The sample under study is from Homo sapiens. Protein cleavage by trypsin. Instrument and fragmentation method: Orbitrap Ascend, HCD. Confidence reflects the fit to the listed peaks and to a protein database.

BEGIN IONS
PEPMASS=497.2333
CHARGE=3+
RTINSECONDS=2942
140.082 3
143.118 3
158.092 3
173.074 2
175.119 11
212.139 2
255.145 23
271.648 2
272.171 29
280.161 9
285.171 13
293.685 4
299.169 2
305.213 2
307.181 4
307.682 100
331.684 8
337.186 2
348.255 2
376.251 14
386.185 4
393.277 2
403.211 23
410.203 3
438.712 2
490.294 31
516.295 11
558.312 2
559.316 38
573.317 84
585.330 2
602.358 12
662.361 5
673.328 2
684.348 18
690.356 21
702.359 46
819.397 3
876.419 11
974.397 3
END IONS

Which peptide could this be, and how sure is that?
(tmtpro)-ANS(ph)MEGLMPR [high, 99%]

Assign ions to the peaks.
158.092: y1-NH3 | 175.119: y1 | 255.145: y2-NH3 | 272.171: y2 | 305.213: tag ion | 348.255: a1 | 376.251: b1 | 386.185: y3-NH3 | 403.211: y3 | 490.294: b2 | 516.295: y4 | 559.316: b3-H3PO4 | 573.317: y5 | 684.348: y6-H2O | 690.356: b4-H3PO4 | 702.359: y6 | 819.397: b5-H3PO4 | 876.419: b6-H3PO4 | 974.397: b6

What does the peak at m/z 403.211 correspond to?
Ion y3 is the peak at m/z 403.211: the last 3 residues (MPR), charge 1+.

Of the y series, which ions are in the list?
y1, y2, y3, y4, y5 and y6.

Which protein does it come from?
Adenylate cyclase type 6 (ADCY6, O43306), residues 574 to 583.